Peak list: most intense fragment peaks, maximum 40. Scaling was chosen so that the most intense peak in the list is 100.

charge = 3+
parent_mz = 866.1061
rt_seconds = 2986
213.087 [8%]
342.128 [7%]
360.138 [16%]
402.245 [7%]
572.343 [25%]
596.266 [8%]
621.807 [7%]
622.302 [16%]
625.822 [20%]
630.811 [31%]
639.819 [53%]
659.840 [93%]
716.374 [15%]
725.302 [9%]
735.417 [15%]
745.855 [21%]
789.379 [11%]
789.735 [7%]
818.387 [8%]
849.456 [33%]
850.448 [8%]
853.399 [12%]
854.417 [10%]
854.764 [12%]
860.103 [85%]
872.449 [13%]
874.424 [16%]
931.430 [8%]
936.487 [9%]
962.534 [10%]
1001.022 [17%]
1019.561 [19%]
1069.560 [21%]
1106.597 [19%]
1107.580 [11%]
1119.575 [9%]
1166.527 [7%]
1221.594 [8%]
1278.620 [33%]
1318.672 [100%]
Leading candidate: ETEVHEKPSQLPDSGLNYGLNIR
Reliability: 99%
Modified residues: none
Calculated monoisotopic mass: 2595.2929 Da
Matched intensity: 84%
Cleavages seen: 14 of 22
Species: Schizosaccharomyces pombe
Precursor neutral mass: 2595.296 Da
Stretches of unproven order: E1-E3, P8-Q10, P12-D13, G19-L20, N21-R23
Peak labels: y3 +NIR (402.245) | y5 +GL (572.343) | y6 +Y (735.417) | y7 +N (849.456) | y8 +L (962.534) | y9 +G (1019.561) | y10 +S (1106.597) | y12 +PD (1318.672) | y12^2+ (659.840) | y13^2+ +L (716.374) | y16^2+ +PSQ (872.449) | y17^2+ +K (936.487) | y18^2+ +E (1001.022) | y19^2+ +H (1069.560) | b3 +ETE (360.138) | b5 +VH (596.266) | b6 +E (725.302) | b7 +K (853.399) | b11 (1278.620) | b11^2+ (639.819) | b13^2+ +PD (745.855) | b14^2+ +S (789.379) | b16^2+ +GL (874.424) | b2-18 (213.087) | b3-18 (342.128) | b11-18^2+ (630.811) | prec-18^3+ (860.103)

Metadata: Species: Schizosaccharomyces pombe. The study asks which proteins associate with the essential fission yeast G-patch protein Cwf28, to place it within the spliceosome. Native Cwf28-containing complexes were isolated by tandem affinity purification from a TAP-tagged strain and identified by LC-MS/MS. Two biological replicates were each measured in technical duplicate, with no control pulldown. The protease used was trypsin. Fragmentation was carried out by HCD, with LTQ Orbitrap Elite as the instrument.